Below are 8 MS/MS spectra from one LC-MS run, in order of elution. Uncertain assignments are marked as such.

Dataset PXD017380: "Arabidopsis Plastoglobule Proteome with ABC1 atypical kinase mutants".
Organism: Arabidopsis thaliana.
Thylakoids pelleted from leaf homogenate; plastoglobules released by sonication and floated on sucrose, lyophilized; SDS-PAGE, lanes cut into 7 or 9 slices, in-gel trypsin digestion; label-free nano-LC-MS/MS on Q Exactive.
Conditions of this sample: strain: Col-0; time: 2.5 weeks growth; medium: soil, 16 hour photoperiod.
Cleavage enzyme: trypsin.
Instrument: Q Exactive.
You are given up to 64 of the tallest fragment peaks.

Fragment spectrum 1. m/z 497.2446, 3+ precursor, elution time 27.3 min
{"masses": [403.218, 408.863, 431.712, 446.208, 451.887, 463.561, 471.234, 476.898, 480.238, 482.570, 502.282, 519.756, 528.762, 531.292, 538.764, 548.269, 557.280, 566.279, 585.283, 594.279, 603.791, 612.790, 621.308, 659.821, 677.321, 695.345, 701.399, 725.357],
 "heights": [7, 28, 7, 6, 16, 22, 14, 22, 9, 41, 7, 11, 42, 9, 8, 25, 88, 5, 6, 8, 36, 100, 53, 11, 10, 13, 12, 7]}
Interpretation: TFQGPPHGIQVER with an aluminium ion in place of three protons (+23.958 Da) (unlocalised) 90%
Observed mass: 1488.712 Da
Interpreted peaks: y6 = 725.357 | y7^2+ = 431.712 | y8^2+ = 480.238 | y9^2+ = 528.762 | y10^2+ = 557.280 | y11^2+ = 621.308 | y12^3+ = 463.561 | y8-18^2+ = 471.234 | y9-18^2+ = 519.756 | y10-18^2+ = 548.269 | y11-17^2+ = 612.790 | internal PPHGI = 502.282

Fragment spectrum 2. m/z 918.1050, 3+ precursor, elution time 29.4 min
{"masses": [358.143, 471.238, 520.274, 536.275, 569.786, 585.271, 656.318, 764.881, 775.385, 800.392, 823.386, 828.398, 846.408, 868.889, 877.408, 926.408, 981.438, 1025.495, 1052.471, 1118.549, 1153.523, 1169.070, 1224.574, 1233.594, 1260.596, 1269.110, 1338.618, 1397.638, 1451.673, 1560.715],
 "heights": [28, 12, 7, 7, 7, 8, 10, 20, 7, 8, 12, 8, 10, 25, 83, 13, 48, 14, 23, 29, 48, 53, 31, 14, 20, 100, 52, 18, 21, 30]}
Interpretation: SQAETGEIKGHYLNATAGTC[Propionamide]EEMIK 35%; or SQAETGEIKGHYLNATAGTC[Propionamide]EEMLK 35%; or none of these 30%
The sequence fits with Ile and with Leu.
Observed mass: 2751.293 Da
Interpreted peaks (first sequence): y4 = 520.274 | y8 = 981.438 | y9 = 1052.471 | y10 = 1153.523 | y11 = 1224.574 | y12 = 1338.618 | y13 = 1451.673 | y18^2+ = 1025.495 | y20^2+ = 1118.549 | y21^2+ = 1169.070 | y22^2+ = 1233.594 | y23^2+ = 1269.110 | y23^3+ = 846.408 | b11^2+ = 569.786 | b14^2+ = 764.881 | b15^2+ = 800.392 | y23-17^2+ = 1260.596 | internal GHYL = 471.238

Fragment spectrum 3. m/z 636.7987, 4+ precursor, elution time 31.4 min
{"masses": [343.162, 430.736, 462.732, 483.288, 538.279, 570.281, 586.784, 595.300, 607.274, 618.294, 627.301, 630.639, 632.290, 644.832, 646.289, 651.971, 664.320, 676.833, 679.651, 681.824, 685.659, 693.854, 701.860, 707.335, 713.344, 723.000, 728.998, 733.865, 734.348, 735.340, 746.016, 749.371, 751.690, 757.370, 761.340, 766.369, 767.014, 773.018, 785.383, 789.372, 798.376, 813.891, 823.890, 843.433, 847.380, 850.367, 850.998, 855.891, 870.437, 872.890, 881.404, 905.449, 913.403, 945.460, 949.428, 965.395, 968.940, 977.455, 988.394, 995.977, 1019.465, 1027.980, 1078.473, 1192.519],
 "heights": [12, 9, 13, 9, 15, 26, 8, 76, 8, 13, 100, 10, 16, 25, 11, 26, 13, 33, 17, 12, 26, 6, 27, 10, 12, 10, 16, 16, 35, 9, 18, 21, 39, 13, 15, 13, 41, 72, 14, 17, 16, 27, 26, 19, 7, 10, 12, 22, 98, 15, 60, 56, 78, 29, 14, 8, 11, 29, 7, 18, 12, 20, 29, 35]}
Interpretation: GGLDFTKDDENVNSQPFM[Oxidation]RW[Oxidation]R 55%; or GGLDFTKDDENVNSQP[Oxidation]FM[Oxidation]RWR 15%; or GGLDFTKDDENVNSQP[Oxidation]FMRW[Oxidation]R 5%; or none of these 25%
Positional isomers that this scan does not fully resolve.
Observed mass: 2543.166 Da
Interpreted peaks (first sequence): y6^2+ = 462.732 | y8^2+ = 570.281 | y9^2+ = 627.301 | y10^2+ = 676.833 | y11^2+ = 733.865 | y12^2+ = 798.376 | y13^2+ = 855.891 | y14^2+ = 913.403 | y15^2+ = 977.455 | y15^3+ = 651.971 | y16^2+ = 1027.980 | y16^3+ = 685.659 | y18^3+ = 773.018 | b4 = 343.162 | b9 = 949.428 | b10 = 1078.473 | b11 = 1192.519 | b12^2+ = 646.289 | y8-64^2+ = 538.279 | y9-64^2+ = 595.300 | y9-18^2+ = 618.294 | y10-64^2+ = 644.832 | y11-64^2+ = 701.860 | y12-18^2+ = 789.372 | y13-64^2+ = 823.890 | y13-17^2+ = 847.380 | y14-64^2+ = 881.404 | y15-64^2+ = 945.460 | y15-17^2+ = 968.940 | y16-64^2+ = 995.977 | y16-17^2+ = 1019.465 | precursor-18^4+ = 632.290

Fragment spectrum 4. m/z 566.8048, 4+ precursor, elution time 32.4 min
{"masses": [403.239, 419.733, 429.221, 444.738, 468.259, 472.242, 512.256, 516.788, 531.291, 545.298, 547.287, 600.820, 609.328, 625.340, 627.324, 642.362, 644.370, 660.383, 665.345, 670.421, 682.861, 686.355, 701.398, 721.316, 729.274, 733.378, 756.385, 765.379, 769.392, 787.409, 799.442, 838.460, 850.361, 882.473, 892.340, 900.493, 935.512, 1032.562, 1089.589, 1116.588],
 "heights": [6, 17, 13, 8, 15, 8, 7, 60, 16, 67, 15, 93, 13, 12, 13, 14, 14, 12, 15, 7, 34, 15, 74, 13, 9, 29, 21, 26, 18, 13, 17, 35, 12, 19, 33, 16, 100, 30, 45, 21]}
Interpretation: IPPAYTK[Formyl]TFQGPPHGIQVER 45%; or [Formyl]-IPPAYTKTFQGPPHGIQVER 30%; or none of these 25%
Positional isomers that this scan does not fully resolve.
Observed mass: 2263.190 Da
Interpreted peaks (first sequence): y3 = 403.239 | y4 = 531.291 | y5 = 644.370 | y6 = 701.398 | y7 = 838.460 | y7^2+ = 419.733 | y8 = 935.512 | y8^2+ = 468.259 | y9 = 1032.562 | y9^2+ = 516.788 | y10 = 1089.589 | y10^2+ = 545.298 | y11^2+ = 609.328 | y12^2+ = 682.861 | y13^2+ = 733.378 | b7 = 799.442 | b8 = 900.493 | b12^2+ = 665.345 | y11-17^2+ = 600.820 | b6-18 = 625.340 | b8-18 = 882.473 | internal PPAYTK[Formyl] = 686.355

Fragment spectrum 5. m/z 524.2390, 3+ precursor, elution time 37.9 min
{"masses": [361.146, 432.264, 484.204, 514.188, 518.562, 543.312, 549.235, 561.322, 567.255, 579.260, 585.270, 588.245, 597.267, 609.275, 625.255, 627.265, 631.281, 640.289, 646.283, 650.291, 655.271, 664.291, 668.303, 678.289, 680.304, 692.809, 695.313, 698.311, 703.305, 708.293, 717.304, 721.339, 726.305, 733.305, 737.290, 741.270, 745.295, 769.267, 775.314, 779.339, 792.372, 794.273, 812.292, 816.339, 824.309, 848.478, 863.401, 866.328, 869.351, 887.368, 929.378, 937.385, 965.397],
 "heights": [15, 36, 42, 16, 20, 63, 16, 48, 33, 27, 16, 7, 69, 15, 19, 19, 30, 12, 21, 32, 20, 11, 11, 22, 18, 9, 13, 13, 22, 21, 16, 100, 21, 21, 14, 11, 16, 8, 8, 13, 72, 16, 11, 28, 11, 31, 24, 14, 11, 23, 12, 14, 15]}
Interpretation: WSPELAAAC[Carbamidomethyl]EVWK plus an aluminium ion in place of three protons (+23.958 Da), site not determined 40%; or none of these 60%
Observed mass: 1569.695 Da
Interpreted peaks: y3 = 432.264 | y5 = 721.339 | y6 = 792.372 | y7 = 863.401 | y12^2+ = 692.809 | b6 = 708.293 | b7 = 779.339 | y11-18^2+ = 640.289 | a6 = 680.304 | precursor-17^3+ = 518.562

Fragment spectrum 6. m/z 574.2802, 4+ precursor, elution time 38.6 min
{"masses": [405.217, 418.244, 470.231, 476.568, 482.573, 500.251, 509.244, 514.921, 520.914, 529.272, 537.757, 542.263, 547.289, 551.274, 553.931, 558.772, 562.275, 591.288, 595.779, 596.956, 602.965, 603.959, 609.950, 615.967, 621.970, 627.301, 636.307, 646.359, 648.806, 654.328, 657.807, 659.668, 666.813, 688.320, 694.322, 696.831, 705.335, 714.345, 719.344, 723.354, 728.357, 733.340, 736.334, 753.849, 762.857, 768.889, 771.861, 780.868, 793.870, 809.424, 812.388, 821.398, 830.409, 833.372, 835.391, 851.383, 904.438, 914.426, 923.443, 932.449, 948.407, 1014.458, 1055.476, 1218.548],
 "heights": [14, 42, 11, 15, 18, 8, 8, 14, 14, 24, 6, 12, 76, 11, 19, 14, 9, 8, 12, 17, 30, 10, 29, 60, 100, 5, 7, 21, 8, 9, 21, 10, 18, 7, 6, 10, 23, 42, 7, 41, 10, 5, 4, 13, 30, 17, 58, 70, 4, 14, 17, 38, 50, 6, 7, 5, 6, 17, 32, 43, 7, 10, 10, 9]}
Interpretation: ESTLGFVDLLRDDYVEKDR + an aluminium ion in place of three protons (+23.958 Da) (site open) 90%
Species: Arabidopsis thaliana | Observed mass: 2293.092 Da
Interpreted peaks: y3 = 418.244 | y4 = 547.289 | y5 = 646.359 | y6 = 809.424 | y6^2+ = 405.217 | y7 = 948.407 | y10^2+ = 666.813 | y11^2+ = 723.354 | y11^3+ = 482.573 | y12^2+ = 780.868 | y12^3+ = 520.914 | y13^2+ = 830.409 | y13^3+ = 553.931 | y14^3+ = 602.965 | y15^2+ = 932.449 | y15^3+ = 621.970 | y16^3+ = 659.668 | y4-18 = 529.272 | y10-18^2+ = 657.807 | y11-18^2+ = 714.345 | y12-18^2+ = 771.861 | y13-18^2+ = 821.398 | y15-18^2+ = 923.443 | b5-18 = 470.231

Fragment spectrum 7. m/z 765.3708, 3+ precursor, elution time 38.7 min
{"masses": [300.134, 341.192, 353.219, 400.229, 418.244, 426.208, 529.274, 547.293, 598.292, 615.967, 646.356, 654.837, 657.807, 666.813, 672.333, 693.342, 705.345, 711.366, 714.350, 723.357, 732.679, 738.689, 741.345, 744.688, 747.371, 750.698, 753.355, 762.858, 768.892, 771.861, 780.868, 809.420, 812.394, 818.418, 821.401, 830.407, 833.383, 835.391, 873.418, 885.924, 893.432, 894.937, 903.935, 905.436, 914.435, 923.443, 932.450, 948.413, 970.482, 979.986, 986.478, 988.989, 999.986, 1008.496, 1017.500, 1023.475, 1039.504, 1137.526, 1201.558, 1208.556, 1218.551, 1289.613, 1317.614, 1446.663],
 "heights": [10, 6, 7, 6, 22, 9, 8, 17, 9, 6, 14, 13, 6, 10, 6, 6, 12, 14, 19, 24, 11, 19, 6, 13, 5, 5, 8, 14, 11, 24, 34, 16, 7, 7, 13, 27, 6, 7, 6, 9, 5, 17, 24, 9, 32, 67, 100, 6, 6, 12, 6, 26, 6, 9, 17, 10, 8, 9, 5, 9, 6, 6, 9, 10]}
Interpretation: ESTLGFVDLLRDDYVEKDR plus an aluminium ion in place of three protons (+23.958 Da), site not determined 90%
Species: Arabidopsis thaliana | Observed mass: 2293.091 Da
Interpreted peaks: y3 = 418.244 | y4 = 547.293 | y5 = 646.356 | y6 = 809.420 | y7 = 948.413 | y10^2+ = 666.813 | y11^2+ = 723.357 | y12^2+ = 780.868 | y13^2+ = 830.407 | y14^2+ = 903.935 | y15^2+ = 932.450 | y16^2+ = 988.989 | y17^2+ = 1039.504 | y17^3+ = 693.342 | y3-18 = 400.229 | y4-18 = 529.274 | y10-18^2+ = 657.807 | y11-18^2+ = 714.350 | y12-18^2+ = 771.861 | y13-18^2+ = 821.401 | y14-18^2+ = 894.937 | y15-18^2+ = 923.443 | y16-18^2+ = 979.986

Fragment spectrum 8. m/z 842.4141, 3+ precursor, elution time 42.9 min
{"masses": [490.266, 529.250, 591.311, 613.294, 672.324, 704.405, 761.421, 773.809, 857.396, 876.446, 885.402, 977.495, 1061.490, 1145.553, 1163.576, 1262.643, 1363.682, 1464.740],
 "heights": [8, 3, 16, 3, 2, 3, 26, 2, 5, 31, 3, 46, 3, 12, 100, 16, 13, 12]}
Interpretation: AVAAESSTGTWTTVWTDGLTSLDR 90%
Calculated monoisotopic mass: 2524.2082 Da | Error: +4.9 ppm | Observed mass: 2524.220 Da | Order not shown by the fragments: A1-W11, S21-R24
Interpreted peaks: y4 = 490.266 | y5 = 591.311 | y6 = 704.405 | y7 = 761.421 | y8 = 876.446 | y9 = 977.495 | y10 = 1163.576 | y11 = 1262.643 | y12 = 1363.682 | y13 = 1464.740 | b11 = 1061.490 | y10-18 = 1145.553 | b10-18 = 857.396